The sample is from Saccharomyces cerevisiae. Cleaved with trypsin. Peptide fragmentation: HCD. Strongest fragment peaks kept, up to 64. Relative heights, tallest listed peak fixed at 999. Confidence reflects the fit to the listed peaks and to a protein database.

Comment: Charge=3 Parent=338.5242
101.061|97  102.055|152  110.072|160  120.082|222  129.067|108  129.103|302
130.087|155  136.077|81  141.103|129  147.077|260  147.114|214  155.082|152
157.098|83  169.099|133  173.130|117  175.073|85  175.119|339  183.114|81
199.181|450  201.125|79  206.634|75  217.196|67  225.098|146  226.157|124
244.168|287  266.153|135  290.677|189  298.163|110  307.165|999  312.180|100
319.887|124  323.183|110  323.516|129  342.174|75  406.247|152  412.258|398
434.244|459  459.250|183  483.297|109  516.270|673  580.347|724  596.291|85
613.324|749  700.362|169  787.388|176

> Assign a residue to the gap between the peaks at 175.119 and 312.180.
Observed difference: 137.061. Matching residue: histidine (H). Residue mass: 137.059.

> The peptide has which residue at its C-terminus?
Arginine (R)

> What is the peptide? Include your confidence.
LLSSPGFHR
Chance of being right: 0.99
Runners-up: nothing close

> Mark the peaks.
110.072 = imm H; 120.082 = imm F; 147.077 = internal SS-CO; 155.082 = internal PG; 173.130 = internal LS-CO; 175.073 = internal SS; 175.119 = y1; 183.114 = internal LS-H2O; 199.181 = a2; 201.125 = internal LS; 307.165 = y5(2+); 312.180 = y2; 459.250 = y3; 516.270 = y4; 596.291 = y5-NH3; 613.324 = y5; 700.362 = y6; 787.388 = y7

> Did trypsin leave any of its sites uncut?
Zero missed sites.

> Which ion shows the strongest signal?
The peak at m/z 307.165 is the ion y5(2+), which here means the last 5 residues (PGFHR), charge 2+.

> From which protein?
MIOREX complex component 7 (MRX7, P53869), residues 14 to 22.